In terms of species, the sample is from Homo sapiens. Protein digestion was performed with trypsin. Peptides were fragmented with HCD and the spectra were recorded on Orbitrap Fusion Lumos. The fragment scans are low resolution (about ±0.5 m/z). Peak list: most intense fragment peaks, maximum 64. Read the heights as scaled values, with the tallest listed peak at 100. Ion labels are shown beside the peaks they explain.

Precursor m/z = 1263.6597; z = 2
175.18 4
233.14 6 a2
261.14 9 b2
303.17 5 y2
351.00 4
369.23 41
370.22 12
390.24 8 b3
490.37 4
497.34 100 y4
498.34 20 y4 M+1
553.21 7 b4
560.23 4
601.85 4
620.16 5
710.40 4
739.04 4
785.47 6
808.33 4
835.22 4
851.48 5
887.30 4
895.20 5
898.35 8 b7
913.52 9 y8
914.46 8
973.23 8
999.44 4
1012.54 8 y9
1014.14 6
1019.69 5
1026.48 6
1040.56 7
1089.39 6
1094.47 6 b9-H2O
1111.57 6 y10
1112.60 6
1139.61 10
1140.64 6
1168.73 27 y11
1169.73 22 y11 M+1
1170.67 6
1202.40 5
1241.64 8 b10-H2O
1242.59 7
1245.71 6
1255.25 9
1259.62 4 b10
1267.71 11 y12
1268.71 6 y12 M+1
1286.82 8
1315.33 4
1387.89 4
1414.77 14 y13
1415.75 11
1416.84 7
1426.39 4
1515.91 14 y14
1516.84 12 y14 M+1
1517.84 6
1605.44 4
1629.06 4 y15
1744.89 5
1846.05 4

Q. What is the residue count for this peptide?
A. It contains 22 residues.

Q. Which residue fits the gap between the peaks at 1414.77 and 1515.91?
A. gap=101.14; residue=threonine (T); residue mass=101.05

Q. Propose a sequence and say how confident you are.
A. FLEYETDLTFVGVVGMLDPPRK
Match confidence: 0.90

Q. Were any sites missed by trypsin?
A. Yes, 1: after R21.

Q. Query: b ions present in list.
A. b2, b3, b4, b7 and b10.